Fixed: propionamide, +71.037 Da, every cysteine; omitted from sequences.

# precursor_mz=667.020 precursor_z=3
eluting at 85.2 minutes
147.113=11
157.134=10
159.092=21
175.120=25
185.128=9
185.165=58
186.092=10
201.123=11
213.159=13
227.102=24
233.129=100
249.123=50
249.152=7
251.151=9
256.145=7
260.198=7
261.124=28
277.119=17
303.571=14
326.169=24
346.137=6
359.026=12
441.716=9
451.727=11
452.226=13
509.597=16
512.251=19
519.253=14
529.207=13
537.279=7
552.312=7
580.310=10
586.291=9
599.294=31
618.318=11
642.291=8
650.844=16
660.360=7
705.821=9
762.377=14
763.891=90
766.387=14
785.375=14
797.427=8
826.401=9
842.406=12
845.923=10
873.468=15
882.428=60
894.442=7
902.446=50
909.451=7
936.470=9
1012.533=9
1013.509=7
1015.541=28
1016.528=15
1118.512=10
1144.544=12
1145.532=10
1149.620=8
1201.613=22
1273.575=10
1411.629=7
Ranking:
1. VIPYPEVWIHFVTNER (0.99)
Mods: none
Elemental formula: C96H139N23O24
Explained intensity: 38%
Cleavages seen: 9 of 15
Source protein: Cubilin (CUBN, F1MKV7)
Taxon: Bos taurus
Precursor neutral mass: 1998.038 Da
Order taken from the database: V1-I2, P3-Y4, P5-E6, H10-F11, T13-E15
Peaks accounted for:
147.113=11 ?
157.134=10 ?
159.092=21 Imm-W
175.120=25 y(1)
185.128=9 ?
185.165=58 a(2)
186.092=10 ?
201.123=11 ?
213.159=13 b(2)
227.102=24 ?
233.129=100 ?
249.123=50 ?
249.152=7 ?
251.151=9 ?
256.145=7 ?
260.198=7 ?
261.124=28 ?
277.119=17 ?
303.571=14 ?
326.169=24 int. PEV
346.137=6 ?
359.026=12 ?
441.716=9 ?
451.727=11 y(7)++
452.226=13 y(7)++ isotope
509.597=16 ?
512.251=19 int. PEVW
519.253=14 y(4)
529.207=13 ?
537.279=7 ?
552.312=7 b(5)-H2O
580.310=10 ?
586.291=9 int. PYPEV
599.294=31 ?
618.318=11 y(5)
642.291=8 ?
650.844=16 y(10)++
660.360=7 ?
705.821=9 ?
762.377=14 ?
763.891=90 y(12)++
766.387=14 ?
785.375=14 ?
797.427=8 ?
826.401=9 ?
842.406=12 ?
845.923=10 ?
873.468=15 ?
882.428=60 ?
894.442=7 ?
902.446=50 y(7)
909.451=7 ?
936.470=9 ?
1012.533=9 ?
1013.509=7 ?
1015.541=28 y(8)
1016.528=15 ?
1118.512=10 ?
1144.544=12 ?
1145.532=10 ?
1149.620=8 ?
1201.613=22 y(9)
1273.575=10 ?
1411.629=7 ?

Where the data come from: Source species: Bos taurus. Recorded for this sample: strain: German Holstein; material: kidney cortex and medulla; medium: total mixed ration, 15% crude protein. Proteolysis was carried out with trypsin. Acquired on Q Exactive HF.